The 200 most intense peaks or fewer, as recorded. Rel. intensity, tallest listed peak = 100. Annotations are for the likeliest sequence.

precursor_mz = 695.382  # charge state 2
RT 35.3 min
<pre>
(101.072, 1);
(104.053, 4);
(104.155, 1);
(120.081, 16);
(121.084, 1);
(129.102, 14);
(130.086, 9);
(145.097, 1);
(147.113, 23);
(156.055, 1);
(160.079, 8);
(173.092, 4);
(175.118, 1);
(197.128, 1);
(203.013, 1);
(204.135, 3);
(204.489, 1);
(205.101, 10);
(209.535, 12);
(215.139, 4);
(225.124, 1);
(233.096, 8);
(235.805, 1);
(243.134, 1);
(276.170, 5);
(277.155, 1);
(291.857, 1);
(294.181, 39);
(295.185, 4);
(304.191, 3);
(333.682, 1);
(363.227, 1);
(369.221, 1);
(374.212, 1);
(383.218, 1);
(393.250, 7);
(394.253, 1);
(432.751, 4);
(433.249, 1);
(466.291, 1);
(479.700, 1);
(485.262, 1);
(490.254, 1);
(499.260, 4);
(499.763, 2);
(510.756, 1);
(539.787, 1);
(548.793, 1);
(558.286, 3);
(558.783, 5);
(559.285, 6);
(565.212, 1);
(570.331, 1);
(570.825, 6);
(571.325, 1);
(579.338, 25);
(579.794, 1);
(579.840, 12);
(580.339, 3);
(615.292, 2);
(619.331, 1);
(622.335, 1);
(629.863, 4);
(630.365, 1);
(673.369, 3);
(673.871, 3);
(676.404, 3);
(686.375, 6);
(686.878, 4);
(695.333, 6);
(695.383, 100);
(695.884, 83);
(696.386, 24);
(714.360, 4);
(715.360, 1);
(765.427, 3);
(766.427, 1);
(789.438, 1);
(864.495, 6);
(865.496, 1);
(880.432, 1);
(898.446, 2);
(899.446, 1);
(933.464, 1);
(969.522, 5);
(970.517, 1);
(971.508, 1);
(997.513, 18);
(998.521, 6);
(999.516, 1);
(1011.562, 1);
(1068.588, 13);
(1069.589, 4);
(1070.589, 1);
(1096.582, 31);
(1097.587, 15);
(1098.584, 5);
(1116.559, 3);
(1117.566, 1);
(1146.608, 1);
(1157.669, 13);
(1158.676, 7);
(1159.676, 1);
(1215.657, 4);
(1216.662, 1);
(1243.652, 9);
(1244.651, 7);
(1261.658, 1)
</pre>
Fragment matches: y1 +K 147.11 | y2 +F 294.18 | y3 +V 393.25 | y6 +PSV 676.40 | y8(2+) +RV 466.29 | y10 +PE 1157.67 | y10(2+) 579.34 | y11(2+) +T 629.86 | b2 +MT 233.10 | b5 +PER 615.29 | b6 +V 714.36 | b8 +PS 898.45 | b9 +V 997.51 | b9(2+) 499.26 | b10 +V 1096.58 | b10(2+) 548.79 | b11 +F 1243.65 | b11(2+) 622.34 | y1-H2O 129.10 | y1-NH3 130.09 | y2-H2O 276.17 | y2-NH3 277.16 | y10-H2O(2+) 570.33 | y10-NH3(2+) 570.83 | b8-H2O 880.43 | b9-H2O(2+) 490.25 | b10-H2O(2+) 539.79 | a2 205.10 | a9 969.52 | a10 1068.59 | a11 1215.66 | precursor-H2O(2+) 686.38 | precursor(2+) 695.38 | VP internal 197.13 | M immonium 104.05 | F immonium 120.08 | F immonium isotope 121.08 | y2 isotope 295.19 | y3 isotope 394.25 | b9(2+) isotope 499.76 | y10-NH3(2+) isotope 571.33 | y10(2+) isotope 579.84 | y10(2+) 2nd isotope 580.34 | y11(2+) isotope 630.37 | precursor-H2O(2+) isotope 686.88 | precursor(2+) isotope 695.88 | precursor(2+) 2nd isotope 696.39 | b6 isotope 715.36 | b8 isotope 899.45 | b9 isotope 998.52 | b9 2nd isotope 999.52 | a10 isotope 1069.59 | a10 2nd isotope 1070.59 | b10 isotope 1097.59 | b10 2nd isotope 1098.58 | y10 isotope 1158.68 | y10 2nd isotope 1159.68 | a11 isotope 1216.66 | b11 isotope 1244.65
Candidate peptides:
#1 MTPERVPSVVFK, probability 0.99
Modified residues: none
Elemental formula: C63H104N16O17S
Calculated monoisotopic mass: 1388.7486 Da
Matched intensity: 85%
Bonds covered: 9 of 11
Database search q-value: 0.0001
Taxon: Synechocystis sp.
Residues the ladder does not order: P3-E4, P7-S8

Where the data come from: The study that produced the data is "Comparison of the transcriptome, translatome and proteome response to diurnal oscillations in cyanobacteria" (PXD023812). The sample material stems from Synechocystis sp. PCC 6803 substr. GT-I. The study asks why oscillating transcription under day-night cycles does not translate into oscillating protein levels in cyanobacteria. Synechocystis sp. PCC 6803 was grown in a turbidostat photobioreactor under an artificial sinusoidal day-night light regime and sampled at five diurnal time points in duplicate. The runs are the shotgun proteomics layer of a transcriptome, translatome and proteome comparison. Experimental condition: strain: PCC 6803 substrain GT-I; material: cells; medium: BG-11; setting: turbidostat photobioreactor, artificial day-night light regime, 7% CO2. Enzymatic digestion was performed using trypsin. These are HCD spectra acquired on Q Exactive HF.